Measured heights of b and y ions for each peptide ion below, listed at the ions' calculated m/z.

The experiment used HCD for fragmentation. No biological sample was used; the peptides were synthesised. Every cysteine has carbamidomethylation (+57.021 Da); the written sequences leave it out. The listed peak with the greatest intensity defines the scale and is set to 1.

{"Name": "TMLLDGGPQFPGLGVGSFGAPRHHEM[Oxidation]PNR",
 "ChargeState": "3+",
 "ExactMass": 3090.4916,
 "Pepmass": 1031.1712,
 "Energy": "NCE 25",
 "mzs": [1016.500, 1317.623, 1202.590, 346.180, 233.095, 1259.611, 1260.601, 1317.125, 1090.034, 882.921, 1231.101, 1373.667, 1060.513, 967.974, 804.876, 175.119, 939.463, 574.291, 913.445, 659.315, 533.250],
 "intensities": [1.00, 0.41, 0.39, 0.34, 0.34, 0.31, 0.30, 0.30, 0.17, 0.13, 0.11, 0.09, 0.07, 0.05, 0.05, 0.04, 0.04, 0.04, 0.04, 0.03, 0.03],
 "ion": ["y19^2", "y11", "y22^2", "b3", "b2", "y24^2", "y10", "y25^2", "y20^2", "y16^2", "y23^2", "y26^2", "b10", "y18^2", "y14^2", "y1", "y17^2", "b5", "b9", "y11^2", "y4"]}

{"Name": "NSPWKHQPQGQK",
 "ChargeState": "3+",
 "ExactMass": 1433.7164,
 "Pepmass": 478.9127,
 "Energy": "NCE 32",
 "mzs": [557.304, 617.328, 822.422, 568.802, 202.082, 332.193, 950.517, 475.762, 411.714, 660.844, 279.156, 147.113, 685.363, 460.251, 375.688, 439.717, 1136.596, 275.171, 878.427, 580.783],
 "intensities": [1.00, 0.98, 0.39, 0.30, 0.30, 0.22, 0.19, 0.15, 0.14, 0.14, 0.14, 0.12, 0.10, 0.06, 0.06, 0.04, 0.03, 0.02, 0.02, 0.02],
 "ion": ["y5", "y10^2", "y7", "y9^2", "b2", "y3", "y8", "y8^2", "y7^2", "y11^2", "y5^2", "y1", "y6", "y4", "b6^2", "b7^2", "y9", "y2", "b7", "b10^2"]}

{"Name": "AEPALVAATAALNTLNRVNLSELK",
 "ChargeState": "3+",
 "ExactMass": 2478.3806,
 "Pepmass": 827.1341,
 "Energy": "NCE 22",
 "mzs": [1140.158, 950.037, 999.571, 914.518, 201.087, 482.261, 581.329, 878.999, 1056.113, 652.366, 792.957, 369.177, 1091.631, 757.438, 824.451],
 "intensities": [1.00, 0.88, 0.74, 0.55, 0.44, 0.40, 0.36, 0.32, 0.30, 0.18, 0.17, 0.15, 0.13, 0.10, 0.10],
 "ion": ["y22^2", "y18^2", "y19^2", "y17^2", "b2", "b5", "b6", "y16^2", "y20^2", "b7", "y14^2", "b4", "y21^2", "y13^2", "b9"]}

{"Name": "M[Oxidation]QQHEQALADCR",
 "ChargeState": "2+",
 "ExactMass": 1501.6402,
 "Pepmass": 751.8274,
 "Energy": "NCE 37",
 "mzs": [335.150, 962.436, 1099.495, 833.393, 705.335, 276.101, 521.214, 634.298, 550.251, 404.160, 1227.553, 175.119, 450.177, 541.219, 798.320, 869.357, 1168.505, 982.441, 1355.612, 678.310],
 "intensities": [1.00, 0.32, 0.23, 0.21, 0.17, 0.13, 0.11, 0.11, 0.10, 0.10, 0.08, 0.07, 0.05, 0.04, 0.02, 0.02, 0.01, 0.01, 0.01, 0.01],
 "ion": ["y2", "y8", "y9", "y7", "y6", "b2", "y4", "y5", "y9^2", "b3", "y10", "y1", "y3", "b4", "b6", "b7", "b10", "b8", "y11", "y11^2"]}

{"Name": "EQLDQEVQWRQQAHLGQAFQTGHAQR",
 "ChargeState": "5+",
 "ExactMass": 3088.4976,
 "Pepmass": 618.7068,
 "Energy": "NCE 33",
 "mzs": [842.389, 669.343, 175.119, 568.295, 797.401, 258.108, 600.797, 374.215, 707.360, 511.274, 750.046, 944.470, 657.339, 256.140, 826.083, 1015.507, 508.257, 284.651, 888.924, 1200.587, 335.175, 725.869, 303.178, 572.286, 507.927],
 "intensities": [1.00, 0.58, 0.48, 0.44, 0.34, 0.34, 0.29, 0.28, 0.26, 0.24, 0.23, 0.20, 0.19, 0.18, 0.18, 0.17, 0.16, 0.14, 0.14, 0.12, 0.12, 0.12, 0.10, 0.09, 0.08],
 "ion": ["b7", "y6", "y1", "y5", "y7", "b2", "y11^2", "y3", "y18^3", "y4", "y19^3", "y8", "y12^2", "y4^2", "y21^3", "y9", "y9^2", "y5^2", "b14^2", "y11", "y6^2", "y13^2", "y2", "y10^2", "y14^3"]}

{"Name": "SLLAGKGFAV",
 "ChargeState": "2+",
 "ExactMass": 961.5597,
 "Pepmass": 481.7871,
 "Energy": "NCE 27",
 "mzs": [201.123, 762.451, 649.367, 578.330, 314.207, 381.729, 118.086, 189.123, 845.488, 385.245, 774.451, 521.308, 627.382, 438.271, 570.361, 442.266, 393.213, 423.248, 336.192, 387.729, 875.535, 325.187],
 "intensities": [1.00, 0.91, 0.90, 0.55, 0.32, 0.26, 0.16, 0.09, 0.09, 0.07, 0.07, 0.05, 0.02, 0.01, 0.01, 0.01, 0.01, 0.01, 0.01, 0.01, 0.01, 0.01],
 "ion": ["b2", "y8", "y7", "y6", "b3", "y8^2", "y1", "y2", "b9", "b4", "b8", "y5", "b7", "y9^2", "b6", "b5", "y4", "b9^2", "y3", "b8^2", "y9", "y7^2"]}

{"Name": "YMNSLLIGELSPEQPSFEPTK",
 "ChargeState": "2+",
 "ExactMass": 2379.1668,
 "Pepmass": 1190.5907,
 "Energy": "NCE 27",
 "mzs": [1545.743, 1159.563, 1246.595, 805.409, 1658.827, 1359.679, 722.354, 345.213, 1771.911, 1488.722, 835.438, 609.270, 1021.502, 409.154, 1134.586, 1221.618, 496.186, 474.256, 933.468, 295.111, 621.324, 1575.772, 892.460, 147.113, 773.375, 1062.510],
 "intensities": [1.00, 0.85, 0.63, 0.57, 0.39, 0.34, 0.30, 0.29, 0.21, 0.17, 0.15, 0.15, 0.11, 0.10, 0.10, 0.09, 0.07, 0.07, 0.05, 0.05, 0.05, 0.04, 0.03, 0.02, 0.02, 0.02],
 "ion": ["y14", "y10", "y11", "y7", "y15", "y12", "b6", "y3", "y16", "y13", "b7", "b5", "b9", "b3", "b10", "b11", "b4", "y4", "y8", "b2", "y5", "b14", "b8", "y1", "y14^2", "y9"]}

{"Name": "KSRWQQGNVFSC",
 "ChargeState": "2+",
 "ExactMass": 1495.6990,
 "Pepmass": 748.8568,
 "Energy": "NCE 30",
 "mzs": [179.048, 266.081, 616.320, 542.786, 413.149, 659.836, 1084.565, 1231.633, 493.252, 985.496, 814.432, 686.373, 1318.665, 871.453, 372.235],
 "intensities": [1.00, 0.88, 0.65, 0.65, 0.49, 0.43, 0.43, 0.36, 0.32, 0.24, 0.21, 0.20, 0.11, 0.09, 0.06],
 "ion": ["y1", "y2", "b10^2", "b9^2", "y3", "b11^2", "b9", "b10", "b8^2", "b8", "b6", "b5", "b11", "b7", "b3"]}

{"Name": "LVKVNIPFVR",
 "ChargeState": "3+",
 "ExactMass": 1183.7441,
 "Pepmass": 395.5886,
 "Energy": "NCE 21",
 "mzs": [518.309, 259.658, 554.366, 421.256, 486.803, 536.337, 667.450, 213.160, 334.229, 274.187, 277.687, 175.119, 844.504, 745.436],
 "intensities": [1.00, 0.58, 0.37, 0.17, 0.14, 0.13, 0.13, 0.05, 0.04, 0.03, 0.03, 0.02, 0.02, 0.02],
 "ion": ["y4", "y4^2", "b5", "y3", "y8^2", "y9^2", "b6", "b2", "b6^2", "y2", "b5^2", "y1", "y7", "y6"]}

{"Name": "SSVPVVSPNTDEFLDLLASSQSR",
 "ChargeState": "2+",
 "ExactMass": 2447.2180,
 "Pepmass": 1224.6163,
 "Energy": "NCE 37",
 "mzs": [861.479, 635.311, 1365.701, 976.506, 564.274, 748.395, 1236.658, 1089.590, 477.242, 175.119, 1480.728, 390.210, 262.151, 1879.903, 175.071],
 "intensities": [1.00, 0.40, 0.31, 0.29, 0.28, 0.26, 0.21, 0.19, 0.16, 0.13, 0.09, 0.07, 0.06, 0.02, 0.01],
 "ion": ["y8", "y6", "y12", "y9", "y5", "y7", "y11", "y10", "y4", "y1", "y13", "y3", "y2", "y17", "b2"]}

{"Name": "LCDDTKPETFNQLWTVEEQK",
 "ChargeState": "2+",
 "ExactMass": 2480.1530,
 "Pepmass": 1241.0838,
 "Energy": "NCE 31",
 "mzs": [1748.849, 733.373, 533.257, 919.452, 605.224, 274.122, 275.171, 504.176, 632.325, 389.149, 1032.536, 404.214, 989.499, 1274.638, 874.928, 1562.716, 938.976, 725.319, 147.113, 1522.754, 1421.706, 1449.631, 781.861, 1160.595, 1060.462, 1207.530, 1104.526, 1047.013, 1184.542],
 "intensities": [1.00, 0.77, 0.64, 0.59, 0.50, 0.42, 0.41, 0.39, 0.38, 0.26, 0.24, 0.24, 0.22, 0.16, 0.16, 0.15, 0.15, 0.11, 0.11, 0.11, 0.11, 0.08, 0.06, 0.06, 0.06, 0.05, 0.05, 0.04, 0.03],
 "ion": ["y14", "y6", "y4", "y7", "b5", "b2", "y2", "b4", "y5", "b3", "y8", "y3", "y16^2", "y10", "y14^2", "b13", "y15^2", "b12^2", "y1", "y12", "y11", "b12", "b13^2", "y9", "b9", "b10", "y18^2", "y17^2", "y19^2"]}

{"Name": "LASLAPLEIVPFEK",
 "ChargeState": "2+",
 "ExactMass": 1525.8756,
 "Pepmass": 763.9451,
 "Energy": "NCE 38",
 "mzs": [520.277, 272.160, 185.128, 619.345, 276.155, 1071.609, 423.224, 147.113, 385.245, 861.472, 553.334, 732.429, 974.556, 1142.646, 536.308, 456.282],
 "intensities": [1.00, 0.48, 0.34, 0.14, 0.13, 0.12, 0.07, 0.06, 0.06, 0.06, 0.04, 0.04, 0.03, 0.03, 0.03, 0.03],
 "ion": ["y4", "b3", "b2", "y5", "y2", "y9", "y3", "y1", "b4", "y7", "b6", "y6", "y8", "y10", "y9^2", "b5"]}

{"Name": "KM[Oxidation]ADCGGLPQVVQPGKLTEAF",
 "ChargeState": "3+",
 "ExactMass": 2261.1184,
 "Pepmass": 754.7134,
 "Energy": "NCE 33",
 "mzs": [849.359, 862.467, 166.086, 237.123, 537.739, 736.275, 1074.471, 587.273, 431.737, 473.710, 765.414, 1089.594, 425.183, 1173.539, 708.393, 462.202, 276.138, 990.525, 707.390, 1272.608, 622.232, 347.175, 1188.662, 1400.666, 368.641, 679.254, 1013.508, 898.463, 636.807, 366.166, 580.298, 340.131],
 "intensities": [1.00, 0.76, 0.53, 0.21, 0.21, 0.20, 0.19, 0.17, 0.09, 0.07, 0.07, 0.07, 0.06, 0.06, 0.06, 0.05, 0.04, 0.04, 0.04, 0.03, 0.03, 0.02, 0.02, 0.02, 0.02, 0.02, 0.02, 0.02, 0.02, 0.01, 0.01, 0.01],
 "ion": ["b8", "y8", "y1", "y2", "b10^2", "b7", "b10", "b11^2", "y8^2", "b9^2", "y7", "y10", "b8^2", "b11", "y6", "b4", "b2", "y9", "y13^2", "b12", "b5", "b3", "y11", "b13", "b7^2", "b6", "b19^2", "b17^2", "b12^2", "y3", "y5", "b6^2"]}